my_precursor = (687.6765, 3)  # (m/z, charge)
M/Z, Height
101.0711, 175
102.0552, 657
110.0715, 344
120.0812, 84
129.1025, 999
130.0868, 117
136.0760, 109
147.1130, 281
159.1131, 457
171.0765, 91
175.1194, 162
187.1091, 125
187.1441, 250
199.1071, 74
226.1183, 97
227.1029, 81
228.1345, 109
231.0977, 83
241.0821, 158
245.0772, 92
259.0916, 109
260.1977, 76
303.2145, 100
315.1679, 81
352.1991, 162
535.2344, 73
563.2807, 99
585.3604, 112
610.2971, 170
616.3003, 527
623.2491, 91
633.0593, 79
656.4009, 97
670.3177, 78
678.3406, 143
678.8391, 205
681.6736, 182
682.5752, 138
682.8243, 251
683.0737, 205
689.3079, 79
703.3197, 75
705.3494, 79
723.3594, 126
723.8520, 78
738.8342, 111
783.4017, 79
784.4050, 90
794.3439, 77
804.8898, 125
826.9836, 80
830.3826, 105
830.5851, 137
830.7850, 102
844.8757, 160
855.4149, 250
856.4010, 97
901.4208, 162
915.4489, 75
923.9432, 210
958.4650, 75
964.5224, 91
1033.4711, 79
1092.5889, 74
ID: TIHTYHSEGAGGGHAPDIIK, near certain, 99%
Mods: none; Calculated mass: 2060.0076 Da; Error: +0.1 ppm; Bonds covered: 11 of 19; Precursor neutral mass: 2060.008 Da; Order not shown by the fragments: T1-I2, H6-E8, G9-A10, G11-H14, P16-D17
Fragment matches: 102.06 = imm(E), 110.07 = imm(H), 129.10 = y1-H2O+, 130.09 = y1-NH3+, 136.08 = imm(Y), 147.11 = y1+, 187.14 = y3++, 260.20 = y2+, 352.20 = b3+, 585.36 = y5+, 616.30 = b5+, 656.40 = y6+, 681.67 = prec-H2O+++, 703.32 = b14++, 723.36 = y15++, 738.83 = b15++, 804.89 = y16++, 844.88 = b17++, 855.41 = y17++, 901.42 = b18++, 923.94 = y18++, 964.52 = y10+, 1092.59 = y12+

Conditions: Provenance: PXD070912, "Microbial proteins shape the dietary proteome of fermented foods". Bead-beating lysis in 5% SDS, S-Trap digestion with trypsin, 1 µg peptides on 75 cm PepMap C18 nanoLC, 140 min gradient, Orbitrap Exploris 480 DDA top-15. Sample details: material: tempeh; extract: SDS lysate, S-Trap tryptic peptides. Proteins were cut into peptides with trypsin. MS2 spectra: HCD, acquired on Orbitrap Exploris 480.